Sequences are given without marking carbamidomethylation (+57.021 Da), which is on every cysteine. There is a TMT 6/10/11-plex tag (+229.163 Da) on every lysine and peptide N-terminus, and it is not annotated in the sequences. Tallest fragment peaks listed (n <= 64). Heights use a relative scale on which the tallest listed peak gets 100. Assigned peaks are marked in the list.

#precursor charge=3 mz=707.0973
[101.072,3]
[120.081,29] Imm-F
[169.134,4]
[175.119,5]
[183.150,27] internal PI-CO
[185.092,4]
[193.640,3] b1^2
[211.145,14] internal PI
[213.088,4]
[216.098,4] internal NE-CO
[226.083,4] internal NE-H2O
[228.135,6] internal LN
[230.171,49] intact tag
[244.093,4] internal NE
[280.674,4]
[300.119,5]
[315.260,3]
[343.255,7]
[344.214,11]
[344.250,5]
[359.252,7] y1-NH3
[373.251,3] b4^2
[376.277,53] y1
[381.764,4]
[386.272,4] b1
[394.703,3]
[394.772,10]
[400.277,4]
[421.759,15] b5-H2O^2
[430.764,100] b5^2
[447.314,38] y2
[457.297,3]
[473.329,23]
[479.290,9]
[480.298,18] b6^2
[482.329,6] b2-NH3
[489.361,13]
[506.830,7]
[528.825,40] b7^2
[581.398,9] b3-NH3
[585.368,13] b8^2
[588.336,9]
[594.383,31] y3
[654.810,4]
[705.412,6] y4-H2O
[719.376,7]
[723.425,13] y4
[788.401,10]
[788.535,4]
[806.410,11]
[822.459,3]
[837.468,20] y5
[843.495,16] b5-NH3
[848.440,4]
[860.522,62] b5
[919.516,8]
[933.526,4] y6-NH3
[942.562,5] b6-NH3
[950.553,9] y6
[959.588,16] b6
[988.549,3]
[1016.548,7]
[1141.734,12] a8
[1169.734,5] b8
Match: RLVFDVPILNEFAK
Chance of being right: 0.99
Other contenders: n/a
Explained intensity: 76%
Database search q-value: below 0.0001
Observed mass: 2118.270 Da
Order taken from the database: L2-F4

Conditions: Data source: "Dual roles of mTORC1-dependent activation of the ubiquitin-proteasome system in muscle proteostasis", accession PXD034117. Taxon: Mus musculus. Recorded for this sample: material: skeletal muscle. The enzyme used for digestion was trypsin. The instrument in this experiment was Q Exactive HF.